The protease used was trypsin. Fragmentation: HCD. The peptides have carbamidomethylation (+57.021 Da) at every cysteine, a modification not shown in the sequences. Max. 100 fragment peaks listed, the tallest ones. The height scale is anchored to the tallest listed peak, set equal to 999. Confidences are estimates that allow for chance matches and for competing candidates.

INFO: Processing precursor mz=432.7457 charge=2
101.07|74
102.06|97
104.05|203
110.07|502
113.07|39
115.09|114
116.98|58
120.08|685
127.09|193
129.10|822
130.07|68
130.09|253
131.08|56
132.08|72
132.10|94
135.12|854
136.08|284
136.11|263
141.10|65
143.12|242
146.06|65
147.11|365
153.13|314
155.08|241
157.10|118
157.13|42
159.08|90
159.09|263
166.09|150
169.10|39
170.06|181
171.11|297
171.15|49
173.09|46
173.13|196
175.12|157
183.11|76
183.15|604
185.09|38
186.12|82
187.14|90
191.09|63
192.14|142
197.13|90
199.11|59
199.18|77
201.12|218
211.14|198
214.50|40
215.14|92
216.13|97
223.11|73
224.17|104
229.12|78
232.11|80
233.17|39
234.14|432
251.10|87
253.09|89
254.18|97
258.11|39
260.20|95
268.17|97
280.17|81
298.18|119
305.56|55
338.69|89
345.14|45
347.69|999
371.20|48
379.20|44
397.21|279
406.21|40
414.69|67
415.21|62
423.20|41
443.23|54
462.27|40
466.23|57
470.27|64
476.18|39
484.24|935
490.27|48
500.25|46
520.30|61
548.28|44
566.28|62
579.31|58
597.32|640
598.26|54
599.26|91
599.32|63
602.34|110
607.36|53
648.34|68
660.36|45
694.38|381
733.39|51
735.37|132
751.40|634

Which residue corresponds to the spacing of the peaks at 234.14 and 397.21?
gap=163.07; residue=tyrosine (Y); residue mass=163.06

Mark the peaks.
y1 = 147.11; y2 = 234.14; y3 = 397.21; y4 = 484.24; y5 = 597.32; y6 = 694.38; y6^2+ = 347.69; y7 = 751.40; b2 = 171.11; b3 = 268.17; y1-H2O = 129.10; y1-NH3 = 130.09; y2-H2O = 216.13; y3-H2O = 379.20; y4-H2O = 466.23; y5-H2O = 579.31; y6-H2O^2+ = 338.69; y7-H2O = 733.39; a2 = 143.12; PLS-H2O internal = 280.17; PLS internal = 298.18; imm Y = 136.08

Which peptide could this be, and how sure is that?
LGPLSYSK - 0.99